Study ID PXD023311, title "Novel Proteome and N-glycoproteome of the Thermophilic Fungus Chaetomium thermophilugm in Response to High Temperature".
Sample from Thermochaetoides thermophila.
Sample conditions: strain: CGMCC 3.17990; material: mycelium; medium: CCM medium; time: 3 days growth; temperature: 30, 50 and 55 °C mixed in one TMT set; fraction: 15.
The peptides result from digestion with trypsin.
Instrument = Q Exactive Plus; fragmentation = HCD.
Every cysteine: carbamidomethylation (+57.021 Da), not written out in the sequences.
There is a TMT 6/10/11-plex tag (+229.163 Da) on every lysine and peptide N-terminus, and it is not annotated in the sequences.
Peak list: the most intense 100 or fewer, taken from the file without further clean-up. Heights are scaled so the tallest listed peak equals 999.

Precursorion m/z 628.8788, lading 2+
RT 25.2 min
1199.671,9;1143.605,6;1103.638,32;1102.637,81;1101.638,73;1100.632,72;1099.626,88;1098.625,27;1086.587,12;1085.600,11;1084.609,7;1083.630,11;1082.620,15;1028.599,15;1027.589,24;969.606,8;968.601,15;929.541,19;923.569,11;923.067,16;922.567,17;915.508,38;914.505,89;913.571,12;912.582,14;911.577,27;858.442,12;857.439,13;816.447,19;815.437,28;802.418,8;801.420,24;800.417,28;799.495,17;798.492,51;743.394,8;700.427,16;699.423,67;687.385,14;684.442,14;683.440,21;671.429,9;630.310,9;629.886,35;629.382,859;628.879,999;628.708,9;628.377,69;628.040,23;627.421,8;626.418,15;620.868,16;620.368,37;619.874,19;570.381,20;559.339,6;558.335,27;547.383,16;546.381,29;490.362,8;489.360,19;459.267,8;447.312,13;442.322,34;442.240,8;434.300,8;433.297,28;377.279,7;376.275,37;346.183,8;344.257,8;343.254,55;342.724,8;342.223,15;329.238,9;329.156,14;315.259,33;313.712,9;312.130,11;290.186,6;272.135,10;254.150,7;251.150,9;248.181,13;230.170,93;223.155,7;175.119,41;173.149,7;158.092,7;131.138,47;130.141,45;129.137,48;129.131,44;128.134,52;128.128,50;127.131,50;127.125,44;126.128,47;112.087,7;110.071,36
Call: IVQEVLGNR
Match probability: 99%
Could also be: -
PTMs: only the fixed ones
Elemental formula: C52[13C]4H98N15[15N]O16
Calculated monoisotopic mass: 1255.7451 Da
Bond coverage: 8 of 8
Protein match: Endoplasmic reticulum junction formation protein lunapark (CTHT_0011300, G0S0U8)
Residues: 316-324
Observed mass: 1255.743 Da
Fragment annotation:
  175.12 y1
  346.18 y3
  459.27 y4
  558.34 y5
  815.44 y7
  914.51 y8
  343.25 b1
  442.32 b2
  570.38 b3
  699.42 b4
  798.49 b5
  911.58 b6
  968.60 b7
  158.09 y1-NH3
  272.14 y2-NH3
  329.16 y3-NH3
  442.24 y4-NH3
  315.26 a1
  671.43 a4
  619.87 p-H2O++
  620.37 p-NH3++
  628.88 p++
  112.09 immonium R-NH3
  230.17 tag ion
  126.13 tag reporter
  127.13 tag reporter
  127.13 tag reporter
  128.13 tag reporter
  128.13 tag reporter
  129.13 tag reporter
  129.14 tag reporter
  130.14 tag reporter
  131.14 tag reporter
  344.26 b1 isotope
  559.34 y5 isotope
  620.87 p-NH3++ isotope
  629.38 p++ isotope
  629.89 p++ 2nd isotope
  700.43 b4 isotope
  799.50 b5 isotope
  816.45 y7 isotope
  912.58 b6 isotope
  915.51 y8 isotope
  969.61 b7 isotope